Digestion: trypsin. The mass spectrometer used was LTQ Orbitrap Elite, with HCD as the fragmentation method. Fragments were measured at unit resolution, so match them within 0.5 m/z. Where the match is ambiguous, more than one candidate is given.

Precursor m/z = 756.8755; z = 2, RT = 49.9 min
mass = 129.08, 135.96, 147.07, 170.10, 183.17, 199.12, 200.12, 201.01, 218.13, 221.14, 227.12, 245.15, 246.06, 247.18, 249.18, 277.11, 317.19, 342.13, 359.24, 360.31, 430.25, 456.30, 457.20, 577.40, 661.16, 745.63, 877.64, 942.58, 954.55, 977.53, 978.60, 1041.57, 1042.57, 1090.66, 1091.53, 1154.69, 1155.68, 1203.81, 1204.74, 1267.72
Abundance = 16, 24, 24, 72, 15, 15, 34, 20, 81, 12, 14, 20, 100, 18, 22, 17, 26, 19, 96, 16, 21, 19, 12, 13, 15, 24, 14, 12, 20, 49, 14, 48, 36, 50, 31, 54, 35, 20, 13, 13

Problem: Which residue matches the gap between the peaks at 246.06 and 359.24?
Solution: Spacing 113.18 -> leucine or isoleucine (L/I), residue mass 113.08.

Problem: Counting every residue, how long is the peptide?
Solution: Residues: 13.

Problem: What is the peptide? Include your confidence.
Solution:
1) NMIISDM[+15.9949]DFLGIK: 99%

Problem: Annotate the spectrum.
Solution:
ion	m/z
y1-H2O	129.08
y1	147.07
a2	218.13
b2	246.06
y3	317.19
b3-NH3	342.13
b3	359.24
b3 13C	360.31
y4	430.25
y5	577.40
y8	954.55
y9	1041.57
y9 13C	1042.57
y10	1154.69
y10 13C	1155.68
y11	1267.72

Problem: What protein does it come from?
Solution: Acetate kinase (ackA, B8I447, Ruminiclostridium cellulolyticum), residues 341 to 353.

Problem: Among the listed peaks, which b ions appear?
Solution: b2 and b3.

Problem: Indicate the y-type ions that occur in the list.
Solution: y1, y3, y4, y5, y8, y9, y10 and y11.